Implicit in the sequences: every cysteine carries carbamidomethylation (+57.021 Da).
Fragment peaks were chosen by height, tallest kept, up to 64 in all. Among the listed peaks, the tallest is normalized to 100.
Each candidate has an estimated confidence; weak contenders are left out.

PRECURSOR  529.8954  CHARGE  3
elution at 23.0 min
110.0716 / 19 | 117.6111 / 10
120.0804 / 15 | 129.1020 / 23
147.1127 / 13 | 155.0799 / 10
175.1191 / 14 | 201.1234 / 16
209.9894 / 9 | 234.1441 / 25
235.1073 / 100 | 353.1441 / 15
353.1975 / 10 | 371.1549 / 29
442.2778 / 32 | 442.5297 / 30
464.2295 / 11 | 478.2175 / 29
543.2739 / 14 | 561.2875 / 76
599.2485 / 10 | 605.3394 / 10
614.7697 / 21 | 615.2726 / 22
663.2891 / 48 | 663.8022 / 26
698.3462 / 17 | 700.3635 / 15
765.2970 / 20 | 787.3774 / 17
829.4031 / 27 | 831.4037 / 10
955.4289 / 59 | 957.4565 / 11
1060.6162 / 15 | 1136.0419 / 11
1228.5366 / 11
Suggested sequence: DFPGSEPCHPTESK
Reliability: almost certain
Modifications: only the fixed ones
Theoretical neutral mass: 1586.6671 Da
Matched intensity: 67%
Cleavages seen: 8 of 13
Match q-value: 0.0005
Source protein: Septin-4 (Septin4, A0A096MJN4)
Annotation: 110.0716 -> H immonium, 120.0804 -> F immonium, 129.1020 -> y(1)-H2O, 147.1127 -> y(1), 155.0799 -> internal-PG, 234.1441 -> y(2), 235.1073 -> a(2), 371.1549 -> internal-PGSE, 442.5297 -> y(12)^3, 464.2295 -> y(4), 478.2175 -> y(8)^2, 543.2739 -> y(5)-H2O, 561.2875 -> y(5), 614.7697 -> y(11)^2, 615.2726 -> y(11)^2 13C, 663.2891 -> y(12)^2, 698.3462 -> y(6), 955.4289 -> y(8), 1228.5366 -> y(11)

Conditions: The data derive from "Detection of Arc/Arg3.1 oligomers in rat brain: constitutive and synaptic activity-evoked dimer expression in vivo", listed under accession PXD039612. The sample was obtained from Rattus norvegicus. Digest: trypsin. Precursors were fragmented using HCD; instrument: Orbitrap Exploris 480.